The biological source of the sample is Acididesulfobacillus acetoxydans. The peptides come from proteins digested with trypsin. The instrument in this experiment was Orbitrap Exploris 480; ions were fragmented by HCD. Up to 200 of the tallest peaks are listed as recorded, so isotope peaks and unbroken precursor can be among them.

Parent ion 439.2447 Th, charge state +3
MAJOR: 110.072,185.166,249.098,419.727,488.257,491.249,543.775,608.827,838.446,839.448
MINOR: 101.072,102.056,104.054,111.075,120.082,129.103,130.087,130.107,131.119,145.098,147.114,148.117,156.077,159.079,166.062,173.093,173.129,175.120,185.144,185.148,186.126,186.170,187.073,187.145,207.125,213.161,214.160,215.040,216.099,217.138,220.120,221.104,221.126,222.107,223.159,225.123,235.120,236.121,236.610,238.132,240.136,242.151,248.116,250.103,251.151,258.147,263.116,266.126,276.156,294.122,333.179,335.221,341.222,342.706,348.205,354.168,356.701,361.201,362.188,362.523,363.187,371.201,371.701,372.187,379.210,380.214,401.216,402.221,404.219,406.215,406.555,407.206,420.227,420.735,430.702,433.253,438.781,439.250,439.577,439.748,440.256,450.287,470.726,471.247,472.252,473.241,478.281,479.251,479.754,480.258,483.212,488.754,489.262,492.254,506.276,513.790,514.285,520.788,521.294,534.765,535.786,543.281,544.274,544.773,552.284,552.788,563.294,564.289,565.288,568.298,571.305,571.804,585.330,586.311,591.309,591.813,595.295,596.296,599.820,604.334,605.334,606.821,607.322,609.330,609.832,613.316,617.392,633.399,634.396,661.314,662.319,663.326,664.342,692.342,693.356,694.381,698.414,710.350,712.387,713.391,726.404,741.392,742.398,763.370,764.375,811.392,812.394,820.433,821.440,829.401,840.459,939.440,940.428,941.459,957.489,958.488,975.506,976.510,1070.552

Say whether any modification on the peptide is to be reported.
No.

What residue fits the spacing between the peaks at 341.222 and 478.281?
Here the gap is 137.059, a match for histidine (H) with its residue mass of 137.059.

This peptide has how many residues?
Its length is 12 residues.

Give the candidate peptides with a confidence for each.
VLQHPHISAGEK - firm, 99%

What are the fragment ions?
immonium Q = 101.072, immonium E = 102.056, immonium H = 110.072, immonium H isotope = 111.075, y1-H2O = 129.103, y1-NH3 = 130.087, y1-H2O isotope = 130.107, y1 = 147.114, y1 isotope = 148.117, internal SA = 159.079, a2 = 185.166, a2 isotope = 186.170, internal GE = 187.073, internal HP-CO = 207.125, b2 = 213.161, internal SAG = 216.099, internal HI-CO = 223.159, internal HP = 235.120, internal HP isotope = 236.121, internal QH-CO = 238.132, internal LQ = 242.151, internal HI = 251.151, y2-H2O = 258.147, internal QH = 266.126, y2 = 276.156, y3 = 333.179, b3 = 341.222, internal PHI = 348.205, b6++ = 356.701, y7++ = 371.201, y7++ isotope = 371.701, internal LQH = 379.210, internal LQH isotope = 380.214, y4 = 404.219, y8++ = 419.727, y8++ isotope = 420.227, a4 = 450.287, y5-H2O = 473.241, b4 = 478.281, y9-H2O++ = 479.251, y9-H2O++ isotope = 479.754, y9-H2O++ 2nd isotope = 480.258, y9++ = 488.257, y9++ isotope = 488.754, y5 = 491.249, y5 isotope = 492.254, internal PHISA = 506.276, b10++ = 520.788, b10++ isotope = 521.294, y10-H2O++ = 543.281, y10-NH3++ = 543.775, y10-NH3++ isotope = 544.274, y10-NH3++ 2nd isotope = 544.773, y10++ = 552.284, y10++ isotope = 552.788, internal PHISAG = 563.294, y11-H2O++ = 599.820, y6 = 604.334, y6 isotope = 605.334, y11++ = 608.827, y11++ isotope = 609.330, y11++ 2nd isotope = 609.832, b6-H2O = 694.381, b6 = 712.387, b6 isotope = 713.391, y7 = 741.392, y7 isotope = 742.398, y8-H2O = 820.433, y8-H2O isotope = 821.440, y8 = 838.446, y8 isotope = 839.448, y9-H2O = 957.489, y9-H2O isotope = 958.488, y9 = 975.506, y9 isotope = 976.510

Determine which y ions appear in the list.
y1, y2, y3, y4, y5, y6, y7, y8, y9, y10 and y11.

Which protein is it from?
ATP synthase subunit delta (atpH, A0A8S0W6C7), residues 47 to 58.

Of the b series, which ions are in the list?
b2, b3, b4, b6 and b10.

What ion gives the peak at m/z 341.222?
For m/z 341.222, the assignment is b3: the first 3 residues (VLQ), charge 1+.